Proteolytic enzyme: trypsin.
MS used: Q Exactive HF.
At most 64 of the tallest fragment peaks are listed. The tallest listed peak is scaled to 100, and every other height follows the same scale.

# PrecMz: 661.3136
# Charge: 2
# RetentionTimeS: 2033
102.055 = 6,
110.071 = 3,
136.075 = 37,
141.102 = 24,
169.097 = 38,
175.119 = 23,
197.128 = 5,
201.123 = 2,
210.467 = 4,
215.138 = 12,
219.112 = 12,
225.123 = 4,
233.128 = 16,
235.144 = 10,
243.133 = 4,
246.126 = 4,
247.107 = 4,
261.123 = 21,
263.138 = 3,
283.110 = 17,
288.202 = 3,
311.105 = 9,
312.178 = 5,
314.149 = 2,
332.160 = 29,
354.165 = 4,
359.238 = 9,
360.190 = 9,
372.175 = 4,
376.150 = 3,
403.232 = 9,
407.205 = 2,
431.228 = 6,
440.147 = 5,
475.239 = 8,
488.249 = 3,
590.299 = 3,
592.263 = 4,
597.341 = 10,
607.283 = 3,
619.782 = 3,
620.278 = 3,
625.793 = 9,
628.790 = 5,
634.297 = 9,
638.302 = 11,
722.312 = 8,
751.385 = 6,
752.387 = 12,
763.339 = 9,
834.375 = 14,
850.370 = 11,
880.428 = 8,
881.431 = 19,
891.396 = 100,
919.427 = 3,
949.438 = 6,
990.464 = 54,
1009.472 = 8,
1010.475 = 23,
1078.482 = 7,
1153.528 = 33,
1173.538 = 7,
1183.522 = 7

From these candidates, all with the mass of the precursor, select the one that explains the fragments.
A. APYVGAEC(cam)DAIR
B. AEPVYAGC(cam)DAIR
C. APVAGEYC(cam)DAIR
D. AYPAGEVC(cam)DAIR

Answer A: APYVGAEC(cam)DAIR. Looking at matched b and y ions, we get 14 for A, 5 for B, 7 for C and 8 for D.

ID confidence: 99%
Assignments:
  175.12 y1
  288.20 y2
  359.24 y3
  634.30 y5
  763.34 y6
  834.38 y7
  891.40 y8
  990.46 y9
  1153.53 y10
  625.79 y11++
  169.10 b2
  332.16 b3
  431.23 b4
  488.25 b5
  314.15 b3-H2O
  141.10 a2
  403.23 a4
  233.13 int. PY-CO
  235.14 int. YV-CO
  261.12 int. PY
  263.14 int. YV
  360.19 int. PYV
  102.06 immonium E
  136.08 immonium Y
Likely interfering peptide: M(ox)YEELYYHR [z=2] - b2 311.11, y2 312.18, b3 440.15, y3 475.24, y4 638.30, y5 751.39, y6 880.43, y7 1009.47